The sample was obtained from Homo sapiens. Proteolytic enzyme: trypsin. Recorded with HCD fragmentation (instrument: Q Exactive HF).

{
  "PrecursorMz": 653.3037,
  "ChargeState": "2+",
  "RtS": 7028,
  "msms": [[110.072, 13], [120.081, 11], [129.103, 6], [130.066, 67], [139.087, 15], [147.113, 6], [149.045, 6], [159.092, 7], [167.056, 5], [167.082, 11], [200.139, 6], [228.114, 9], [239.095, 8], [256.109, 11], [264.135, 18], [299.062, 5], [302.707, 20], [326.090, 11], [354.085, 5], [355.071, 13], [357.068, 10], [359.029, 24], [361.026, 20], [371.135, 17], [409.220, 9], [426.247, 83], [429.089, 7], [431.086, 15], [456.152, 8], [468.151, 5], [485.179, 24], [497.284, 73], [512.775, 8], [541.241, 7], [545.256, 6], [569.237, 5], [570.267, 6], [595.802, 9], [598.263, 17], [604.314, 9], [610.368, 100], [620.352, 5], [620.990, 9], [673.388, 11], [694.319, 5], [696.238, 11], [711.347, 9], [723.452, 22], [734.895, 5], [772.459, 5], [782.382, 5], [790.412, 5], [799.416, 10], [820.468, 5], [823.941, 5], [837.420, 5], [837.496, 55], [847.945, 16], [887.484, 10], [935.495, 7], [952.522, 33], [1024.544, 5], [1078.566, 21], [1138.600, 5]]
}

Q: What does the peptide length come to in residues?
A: Number of residues: 11.

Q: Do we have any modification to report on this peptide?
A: Yes, phosphorylation on S1.

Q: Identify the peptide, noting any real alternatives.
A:
1. S[Phospho]WDNILAPGPR (0.99)

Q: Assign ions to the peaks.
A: 159.092 [immonium W]; 256.109 [b2-H3PO4]; 326.090 [a2]; 354.085 [b2]; 371.135 [b3-H3PO4]; 409.220 [y4-NH3]; 426.247 [y4]; 485.179 [b4-H3PO4]; 497.284 [y5]; 598.263 [b5-H3PO4]; 604.314 [precursor-H3PO4++]; 610.368 [y6]; 696.238 [b5]; 711.347 [b6-H3PO4]; 723.452 [y7]; 782.382 [b7-H3PO4]; 820.468 [y8-NH3]; 837.496 [y8]; 935.495 [y9-NH3]; 952.522 [y9]; 1138.600 [y10]

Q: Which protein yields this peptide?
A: Apical junction component 1 homolog (AJM1, C9J069), residues 448 to 458.

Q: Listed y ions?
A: y4, y5, y6, y7, y8, y9 and y10.

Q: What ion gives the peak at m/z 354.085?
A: The annotation at m/z 354.085 is b2, which stands for the first 2 residues (SW), charge 1+.

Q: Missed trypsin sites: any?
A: No.